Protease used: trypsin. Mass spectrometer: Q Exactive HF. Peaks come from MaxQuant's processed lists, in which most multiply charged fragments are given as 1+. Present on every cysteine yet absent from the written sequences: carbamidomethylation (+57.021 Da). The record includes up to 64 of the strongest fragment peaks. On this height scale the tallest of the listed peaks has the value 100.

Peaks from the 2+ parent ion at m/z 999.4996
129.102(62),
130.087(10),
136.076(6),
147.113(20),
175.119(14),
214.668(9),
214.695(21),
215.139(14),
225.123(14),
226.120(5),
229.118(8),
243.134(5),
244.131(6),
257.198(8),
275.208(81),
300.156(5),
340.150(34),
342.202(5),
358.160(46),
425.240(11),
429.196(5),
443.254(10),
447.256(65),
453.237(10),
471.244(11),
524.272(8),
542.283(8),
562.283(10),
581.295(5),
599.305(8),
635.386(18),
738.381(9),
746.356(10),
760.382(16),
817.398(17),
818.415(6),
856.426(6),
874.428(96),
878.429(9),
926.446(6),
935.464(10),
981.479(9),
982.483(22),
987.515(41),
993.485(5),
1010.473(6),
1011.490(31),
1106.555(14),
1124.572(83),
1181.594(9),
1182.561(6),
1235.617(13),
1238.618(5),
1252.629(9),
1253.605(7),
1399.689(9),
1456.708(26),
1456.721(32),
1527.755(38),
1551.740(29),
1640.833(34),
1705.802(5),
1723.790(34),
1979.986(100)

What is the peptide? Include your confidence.
1. ELDLAGFQHLGGPTDGDKK (0.99)

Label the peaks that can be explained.
874.428 = b8, 1124.572 = b10, 275.208 = y2, 447.256 = y4, 129.102 = y1-H2O, 358.160 = b3, 987.515 = y10, 1527.755 = y15, 1723.790 = b17, 340.150 = b3-H2O, 1640.833 = y16, 1456.721 = y14, 1011.490 = b9, 1551.740 = b15, 147.113 = y1, 817.398 = y8, 760.382 = y7, 1106.555 = b10-H2O, 215.139 = a2, 225.123 = b2-H2O, 471.244 = b4, 130.087 = y1-NH3, 453.237 = b4-H2O, 562.283 = y5, 1399.689 = y13, 1181.594 = b11, 878.429 = y17(2+), 1252.629 = y12, 257.198 = y2-H2O, 524.272 = b5-H2O, 599.305 = b6, 542.283 = b5, 229.118 = int. LD, 856.426 = b8-H2O, 926.446 = b18(2+), 244.131 = int. DK, 993.485 = b9-H2O, 243.134 = b2, 581.295 = b6-H2O, 300.156 = int. DLA, 342.202 = int. LDL, 1238.618 = b12